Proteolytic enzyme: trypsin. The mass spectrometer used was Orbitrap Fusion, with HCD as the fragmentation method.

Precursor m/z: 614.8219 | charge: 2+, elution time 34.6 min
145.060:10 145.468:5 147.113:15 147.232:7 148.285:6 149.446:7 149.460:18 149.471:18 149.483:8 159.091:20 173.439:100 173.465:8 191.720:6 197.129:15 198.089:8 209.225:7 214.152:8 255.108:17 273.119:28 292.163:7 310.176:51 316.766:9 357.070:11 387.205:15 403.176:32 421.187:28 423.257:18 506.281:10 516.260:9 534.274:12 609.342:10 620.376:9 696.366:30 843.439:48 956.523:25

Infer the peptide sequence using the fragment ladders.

The precursor's neutral mass is 1227.629 Da, given m/z 614.8219 and charge 2+.

y series read C-terminus first; origin at water plus a proton (19.018):
y1 147.113: +128.095 = K
y2 310.176: +163.063 = Y
y3 423.257: +113.081 = L/I
y4 609.342: +186.085 = W
y5 696.366: +87.024 = S
y6 843.439: +147.073 = F
y7 956.523: +113.084 = L/I
From the last y ion to the whole peptide (MH+): 272.11 = a gap that this step does not resolve

The b ladder begins at 1.007 (a proton) and is read from the N-terminus:
b2 145.060: +144.053 = maybe G + S; order not shown
b3 273.119: +128.059 = Q

Result: [144.053 Da]QLFSWLYK, incomplete where a mass is shown. L stands for leucine or isoleucine, which have the same mass.

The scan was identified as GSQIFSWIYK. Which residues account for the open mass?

144.053: GS, 144.053 by calculation
Total: 1227.629 Da calculated, 1227.629 Da from the precursor.

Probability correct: 0.99
Labelled peaks: 145.06: b2; 147.11: y1; 159.09: imm. W; 255.11: b3-H2O; 273.12: b3; 292.16: y2-H2O; 310.18: y2; 387.21: int. SWI; 403.18: int. FSW-H2O; 421.19: int. FSW; 423.26: y3; 534.27: int. IFSW; 609.34: y4; 696.37: y5; 843.44: y6; 956.52: y7